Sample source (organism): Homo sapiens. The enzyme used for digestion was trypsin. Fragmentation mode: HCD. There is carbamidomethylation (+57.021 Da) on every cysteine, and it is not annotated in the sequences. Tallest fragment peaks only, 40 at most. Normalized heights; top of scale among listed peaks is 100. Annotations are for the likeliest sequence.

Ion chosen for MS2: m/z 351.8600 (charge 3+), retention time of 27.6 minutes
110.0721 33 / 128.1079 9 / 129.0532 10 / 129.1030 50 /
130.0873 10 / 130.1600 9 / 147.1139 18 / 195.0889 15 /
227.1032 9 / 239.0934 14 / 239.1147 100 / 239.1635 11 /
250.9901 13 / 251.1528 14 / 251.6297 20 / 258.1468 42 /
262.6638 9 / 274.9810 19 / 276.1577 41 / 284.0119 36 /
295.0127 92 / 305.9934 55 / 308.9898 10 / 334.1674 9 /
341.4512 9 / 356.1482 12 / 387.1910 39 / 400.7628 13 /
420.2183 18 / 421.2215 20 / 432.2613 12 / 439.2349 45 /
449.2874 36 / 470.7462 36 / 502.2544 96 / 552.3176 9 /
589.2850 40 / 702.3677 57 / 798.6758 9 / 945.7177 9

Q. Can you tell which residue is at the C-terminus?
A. Lysine [K].

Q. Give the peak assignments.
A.
147.1139,y1 +K
276.1577,y2 +E
502.2544,y4 +PE
251.6297,y4^2+
589.2850,y5 +S
702.3677,y6 +L
420.2183,y7^2+ +H
470.7462,y8^2+ +T
552.3176,b5
129.1030,y1-18
130.0873,y1-17
258.1468,y2-18
387.1910,y3-18
227.1032,int. PE
239.1147,int. TH
251.1528,int. HL
356.1482,int. PEE
439.2349,int. THLS
110.0721,imm H

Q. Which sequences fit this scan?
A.
1. LTHLSPEEK (very strong)

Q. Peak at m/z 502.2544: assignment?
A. Identity of m/z 502.2544: y4 - the last 4 residues (PEEK), charge 1+.

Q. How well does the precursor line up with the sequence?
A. Expected m/z 351.8574; deviation +7.5 ppm.

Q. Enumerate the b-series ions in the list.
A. b5.